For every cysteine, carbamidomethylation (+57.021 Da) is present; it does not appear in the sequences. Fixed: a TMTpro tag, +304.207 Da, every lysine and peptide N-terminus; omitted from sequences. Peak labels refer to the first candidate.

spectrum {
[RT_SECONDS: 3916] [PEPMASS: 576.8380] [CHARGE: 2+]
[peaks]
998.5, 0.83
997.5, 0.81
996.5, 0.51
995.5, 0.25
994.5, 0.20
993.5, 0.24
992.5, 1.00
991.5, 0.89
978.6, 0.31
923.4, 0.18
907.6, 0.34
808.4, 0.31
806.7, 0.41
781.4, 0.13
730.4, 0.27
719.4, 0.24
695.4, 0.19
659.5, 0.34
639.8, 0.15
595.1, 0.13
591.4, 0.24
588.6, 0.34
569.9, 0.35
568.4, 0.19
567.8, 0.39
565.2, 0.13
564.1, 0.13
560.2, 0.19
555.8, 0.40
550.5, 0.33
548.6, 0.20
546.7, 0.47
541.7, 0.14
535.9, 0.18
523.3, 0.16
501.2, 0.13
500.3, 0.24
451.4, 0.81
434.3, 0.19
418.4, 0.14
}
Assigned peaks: 719.4 is y6 | 434.3 is b1 +E | 695.4 is b3 +NF | 808.4 is b4 +L | 907.6 is b5 +V | 978.6 is b6 +A | 567.8 is p-H2O++
Potential peptides:
1. ENFLVAR, 0.98
Modifications: only the fixed ones
Calculated mass: 1151.6623 Da
Error: -0.8 ppm
Share of listed intensity explained: 15%
Backbone bonds with an ion: 5 of 6
Source protein: Tubby-related protein 1 (Tulp1, Q9Z273)
Position in protein: 99-105
Taxon: Mus musculus

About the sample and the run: The specimen is from Mus musculus. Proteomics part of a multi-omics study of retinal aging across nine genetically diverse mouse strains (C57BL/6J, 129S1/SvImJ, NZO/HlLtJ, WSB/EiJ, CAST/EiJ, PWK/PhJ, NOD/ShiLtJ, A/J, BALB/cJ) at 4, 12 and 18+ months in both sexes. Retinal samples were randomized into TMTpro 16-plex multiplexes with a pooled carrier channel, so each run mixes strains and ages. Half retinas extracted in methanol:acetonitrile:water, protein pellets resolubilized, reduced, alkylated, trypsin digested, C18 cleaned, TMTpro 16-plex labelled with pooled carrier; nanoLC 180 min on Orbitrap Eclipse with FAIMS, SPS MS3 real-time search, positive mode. Proteolytic enzyme: trypsin. Mass spectrometer Orbitrap Eclipse, fragmentation CID. Fragments were measured at unit resolution, so match them within 0.5 m/z.